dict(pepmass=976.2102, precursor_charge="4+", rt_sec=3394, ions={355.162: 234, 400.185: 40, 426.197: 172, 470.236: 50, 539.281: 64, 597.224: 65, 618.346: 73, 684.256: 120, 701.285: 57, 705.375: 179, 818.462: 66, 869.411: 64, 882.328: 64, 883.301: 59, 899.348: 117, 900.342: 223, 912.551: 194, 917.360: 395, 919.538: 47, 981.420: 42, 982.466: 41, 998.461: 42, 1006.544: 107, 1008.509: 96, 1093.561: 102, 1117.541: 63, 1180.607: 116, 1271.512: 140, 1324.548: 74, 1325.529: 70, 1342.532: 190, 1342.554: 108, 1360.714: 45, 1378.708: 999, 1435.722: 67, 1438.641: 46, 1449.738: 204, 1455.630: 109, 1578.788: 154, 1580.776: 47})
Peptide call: QQDQNSSEPQEAIAGQNVGENVEAPTSSSTLSSSSIPK
Match confidence: fairly confident
Runners-up: n/a
Modified residues: none; Molecular formula: C158H257N47O68; Monoisotopic mass: 3900.8097 Da; Mass error: +0.5 ppm; Share of listed intensity explained: 76%; Backbone bonds with an ion: 13 of 37; Protein's organism: Sordaria macrospora; Residues the ladder does not order: Q1-S6, S7-E8, P9-E11, A14-V22, P25-T26, S29-T30, S33-K38
Interpreted peaks:
int. EPQ 355.162
int. NVGE 400.185
int. PQEA 426.197
int. PQEAI 539.281
b5-17 597.224
y6 618.346
b6-17 684.256
b6 701.285
y7 705.375
y8 818.462
b8-18 899.348
b8-17 900.342
b8 917.360
y10 1006.544
y12 1180.607
b11 1271.512
b12-18 1324.548
b12-17 1325.529
b12 1342.554
y14 1378.708
y15 1449.738
b13 1455.630
y16 1578.788

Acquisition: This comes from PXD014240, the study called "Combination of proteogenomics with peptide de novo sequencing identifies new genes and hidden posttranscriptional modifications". The sample derives from Sordaria macrospora. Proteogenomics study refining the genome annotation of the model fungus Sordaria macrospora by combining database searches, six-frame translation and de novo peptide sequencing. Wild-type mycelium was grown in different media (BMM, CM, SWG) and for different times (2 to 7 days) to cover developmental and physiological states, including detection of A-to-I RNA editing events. Conditions of this sample: strain: R19027 (wild type); genotype: wild type; genome: PRJNA391581; material: mycelium; time: 7 days; medium: BMM liquid medium; method: trypsin digestion, pH 8. Peptides were produced with trypsin as the protease.